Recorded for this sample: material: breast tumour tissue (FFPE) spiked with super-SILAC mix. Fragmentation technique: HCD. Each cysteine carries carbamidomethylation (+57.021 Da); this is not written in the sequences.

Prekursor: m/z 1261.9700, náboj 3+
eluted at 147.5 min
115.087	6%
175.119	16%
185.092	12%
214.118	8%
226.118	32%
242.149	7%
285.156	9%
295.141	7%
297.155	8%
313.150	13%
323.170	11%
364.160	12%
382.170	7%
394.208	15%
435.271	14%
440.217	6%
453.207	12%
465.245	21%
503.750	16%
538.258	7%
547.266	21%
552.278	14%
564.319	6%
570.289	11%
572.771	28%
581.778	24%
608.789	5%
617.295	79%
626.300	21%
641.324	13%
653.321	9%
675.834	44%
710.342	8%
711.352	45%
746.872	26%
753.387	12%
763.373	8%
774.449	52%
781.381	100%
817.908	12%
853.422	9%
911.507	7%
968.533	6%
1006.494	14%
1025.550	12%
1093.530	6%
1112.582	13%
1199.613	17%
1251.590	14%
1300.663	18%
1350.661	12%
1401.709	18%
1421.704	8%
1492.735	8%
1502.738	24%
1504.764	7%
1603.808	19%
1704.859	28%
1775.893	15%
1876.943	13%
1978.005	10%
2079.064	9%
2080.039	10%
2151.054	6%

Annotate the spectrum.
175.119 -> y1, 214.118 -> AAA internal, 226.118 -> PQ internal, 242.149 -> AVA internal, 285.156 -> AAAA internal, 295.141 -> PQS-H2O internal, 297.155 -> PQA internal, 313.150 -> PQS internal, 323.170 -> b3, 394.208 -> b4, 435.271 -> y3, 465.245 -> b5, 552.278 -> b6, 564.319 -> y4, 570.289 -> PQSSAV internal, 653.321 -> b7, 710.342 -> b8, 753.387 -> a9, 763.373 -> b9-H2O, 774.449 -> y6, 781.381 -> b9, 911.507 -> y7, 968.533 -> y8, 1006.494 -> b11, 1025.550 -> y9, 1093.530 -> b12, 1112.582 -> y10, 1199.613 -> y11, 1251.590 -> b14, 1300.663 -> y12, 1350.661 -> b15, 1401.709 -> y13, 1421.704 -> b16, 1492.735 -> b17, 1603.808 -> y15, 1704.859 -> y16, 1775.893 -> y17, 1876.943 -> y18, 1978.005 -> y19, 2080.039 -> b24

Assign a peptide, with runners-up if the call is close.
PPQAASTGAPQSSAVAAAAATTTATTTTTSSGGHPLEFLR - 0.99

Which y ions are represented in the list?
y1, y3, y4, y6, y7, y8, y9, y10, y11, y12, y13, y15, y16, y17, y18 and y19.

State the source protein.
UV excision repair protein RAD23 homolog B (RAD23B, P54727), residues 241 to 280.

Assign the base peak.
m/z 781.381 corresponds to b9, i.e. the first 9 residues (PPQAASTGA), charge 1+.

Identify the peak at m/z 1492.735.
For m/z 1492.735, the assignment is b17: the first 17 residues (PPQAASTGAPQSSAVAA), charge 1+.